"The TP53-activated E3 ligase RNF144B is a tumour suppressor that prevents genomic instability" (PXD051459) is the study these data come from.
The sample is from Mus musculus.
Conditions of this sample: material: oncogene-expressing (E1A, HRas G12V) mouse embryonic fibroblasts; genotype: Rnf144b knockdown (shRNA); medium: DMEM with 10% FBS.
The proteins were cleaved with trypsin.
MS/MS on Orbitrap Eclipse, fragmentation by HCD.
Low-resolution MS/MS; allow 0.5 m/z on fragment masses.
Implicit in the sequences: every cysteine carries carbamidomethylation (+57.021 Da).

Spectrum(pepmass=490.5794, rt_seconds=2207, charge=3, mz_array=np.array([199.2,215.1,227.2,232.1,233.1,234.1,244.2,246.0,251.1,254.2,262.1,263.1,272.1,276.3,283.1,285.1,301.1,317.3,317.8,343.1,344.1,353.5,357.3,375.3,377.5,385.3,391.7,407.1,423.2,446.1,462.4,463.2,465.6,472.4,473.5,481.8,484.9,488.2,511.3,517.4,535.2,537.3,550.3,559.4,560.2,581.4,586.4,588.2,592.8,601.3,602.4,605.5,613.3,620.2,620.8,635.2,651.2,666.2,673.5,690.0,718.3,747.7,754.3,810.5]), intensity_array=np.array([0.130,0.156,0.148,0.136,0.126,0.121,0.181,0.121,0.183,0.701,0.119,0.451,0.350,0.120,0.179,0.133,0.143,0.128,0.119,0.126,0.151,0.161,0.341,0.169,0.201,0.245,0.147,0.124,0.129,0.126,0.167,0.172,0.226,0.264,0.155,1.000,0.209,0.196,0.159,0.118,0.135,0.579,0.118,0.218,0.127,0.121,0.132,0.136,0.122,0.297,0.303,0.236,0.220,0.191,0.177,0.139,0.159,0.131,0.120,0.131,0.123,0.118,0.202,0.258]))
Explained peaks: {"375.3": "y3", "488.2": "y4", "559.4": "y5", "283.1": "b3", "391.7": "b7^2", "605.5": "b11^2"}
Interpretation: NPALQEEEALNNK
How sure: probable
Mass error: +0.4 ppm | Backbone bonds with an ion: 6 of 12 | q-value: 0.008 | Protein: CST complex subunit STN1 (Stn1, Q8K2X3) | Location: 194-206